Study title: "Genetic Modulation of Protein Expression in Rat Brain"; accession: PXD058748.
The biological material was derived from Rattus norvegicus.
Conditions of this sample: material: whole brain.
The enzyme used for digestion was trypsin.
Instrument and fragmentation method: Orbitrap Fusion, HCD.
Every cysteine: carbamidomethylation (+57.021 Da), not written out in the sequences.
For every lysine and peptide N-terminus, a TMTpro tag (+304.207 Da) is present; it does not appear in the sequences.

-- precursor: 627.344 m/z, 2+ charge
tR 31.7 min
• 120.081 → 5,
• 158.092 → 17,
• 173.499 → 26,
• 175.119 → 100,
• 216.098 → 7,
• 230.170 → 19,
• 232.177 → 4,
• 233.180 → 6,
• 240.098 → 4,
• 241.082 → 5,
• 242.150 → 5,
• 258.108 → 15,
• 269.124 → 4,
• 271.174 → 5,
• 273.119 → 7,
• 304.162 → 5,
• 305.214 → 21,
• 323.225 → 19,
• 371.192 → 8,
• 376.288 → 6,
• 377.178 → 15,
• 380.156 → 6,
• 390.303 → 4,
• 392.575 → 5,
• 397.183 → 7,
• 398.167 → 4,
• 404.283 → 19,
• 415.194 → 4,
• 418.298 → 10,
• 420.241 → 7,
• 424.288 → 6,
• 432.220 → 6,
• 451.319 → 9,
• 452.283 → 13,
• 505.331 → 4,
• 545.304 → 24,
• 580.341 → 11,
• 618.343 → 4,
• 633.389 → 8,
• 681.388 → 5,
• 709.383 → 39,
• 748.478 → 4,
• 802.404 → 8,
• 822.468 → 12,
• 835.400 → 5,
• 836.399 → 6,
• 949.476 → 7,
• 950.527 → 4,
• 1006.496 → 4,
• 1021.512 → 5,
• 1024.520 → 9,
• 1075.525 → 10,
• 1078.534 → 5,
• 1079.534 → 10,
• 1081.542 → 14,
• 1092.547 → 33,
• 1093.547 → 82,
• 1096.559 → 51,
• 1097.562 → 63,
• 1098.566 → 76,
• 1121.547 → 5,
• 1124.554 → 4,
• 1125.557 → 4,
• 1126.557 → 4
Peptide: FQEIQER
Est. probability: 98%
Modified residues: only the fixed ones; Calculated monoisotopic mass: 1252.6736 Da; Backbone bonds with an ion: 6 of 6; Protein: Guanylate cyclase soluble subunit alpha-2 (Gucy1a2, Q9WVI4); Position in protein: 164-170; Organism: Rattus norvegicus
Identified fragments: y1 = 175.119; b3 = 709.383; y4 = 545.304; intact tag = 305.214; y1-NH3 = 158.092; b1 = 452.283; b4 = 822.468; b2 = 580.341; internal QEI = 371.192; y6 = 802.404; a1 = 424.288; y3 = 432.220; a3 = 681.388; y2 = 304.162; imm(F) = 120.081; y3-NH3 = 415.194; precursor-H2O^2 = 618.343; b5 = 950.527